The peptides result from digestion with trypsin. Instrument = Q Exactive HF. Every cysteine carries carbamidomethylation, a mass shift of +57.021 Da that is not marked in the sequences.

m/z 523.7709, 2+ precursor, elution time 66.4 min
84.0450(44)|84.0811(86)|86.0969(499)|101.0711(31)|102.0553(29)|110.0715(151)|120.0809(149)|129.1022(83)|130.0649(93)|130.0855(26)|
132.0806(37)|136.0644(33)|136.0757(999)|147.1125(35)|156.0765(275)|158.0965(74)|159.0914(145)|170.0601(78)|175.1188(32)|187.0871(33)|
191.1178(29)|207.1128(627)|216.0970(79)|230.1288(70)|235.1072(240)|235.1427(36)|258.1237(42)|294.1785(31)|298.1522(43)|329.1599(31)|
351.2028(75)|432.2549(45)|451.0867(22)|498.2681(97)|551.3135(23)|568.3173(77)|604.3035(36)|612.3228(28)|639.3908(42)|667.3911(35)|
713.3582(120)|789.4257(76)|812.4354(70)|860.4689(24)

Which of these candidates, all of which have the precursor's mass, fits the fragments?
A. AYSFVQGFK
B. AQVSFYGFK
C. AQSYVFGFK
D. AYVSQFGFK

D. Count the b and y ions that match: 5 for A, 3 for B, 4 for C and 7 for D.

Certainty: 0.99
Peak identities:
84.05,Imm-Q-NH3
84.08,Imm-K-NH3
101.07,Imm-Q
120.08,Imm-F
129.10,y1-H2O
130.09,y1-NH3
136.08,Imm-Y
147.11,y1
207.11,a2
216.10,internal SQ
235.11,b2
294.18,y2
351.20,y3
498.27,y4
713.36,y6
812.44,y7